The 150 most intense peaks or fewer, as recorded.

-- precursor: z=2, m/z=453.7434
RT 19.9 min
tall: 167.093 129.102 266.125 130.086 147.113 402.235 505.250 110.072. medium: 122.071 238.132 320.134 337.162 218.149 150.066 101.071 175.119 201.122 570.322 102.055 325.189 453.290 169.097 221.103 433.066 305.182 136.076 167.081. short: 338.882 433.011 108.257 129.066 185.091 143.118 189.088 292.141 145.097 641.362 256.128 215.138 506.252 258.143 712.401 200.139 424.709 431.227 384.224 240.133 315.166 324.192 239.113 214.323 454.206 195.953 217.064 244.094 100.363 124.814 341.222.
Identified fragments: a1+ = 167.093; y1-H2O+ = 129.102; b2+ = 266.125; y1-NH3+ = 130.086; y1+ = 147.113; y4+ = 402.235; b5+ = 505.250; imm H = 110.072; a2+ = 238.132; b3+ = 337.162; y2+ = 218.149; y2-NH3+ = 201.122; y6+ = 570.322; int(AP) = 169.097; y3+ = 305.182; int(PS-H2O) = 167.081; int(PS) = 185.091; y7+ = 641.362; int(APS) = 256.128; b5+ M+1 = 506.252; y8+ = 712.401; y2-H2O+ = 200.139; y4-H2O+ = 384.224; int(AAP) = 240.133
Assignment: [Carbamidomethyl]-HAAPAPSAK - 80%; else H[Carbamidomethyl]AAPAPSAK - 10%
The doubt is over which residue is modified.
Measured neutral mass: 905.472 Da

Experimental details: The specimen is from Mus musculus. Experimental condition: strain: C57BL/6J; material: hippocampus; time: 7 days after status epilepticus induction. Peptides were generated by digestion with trypsin. The measurements were made on Q Exactive.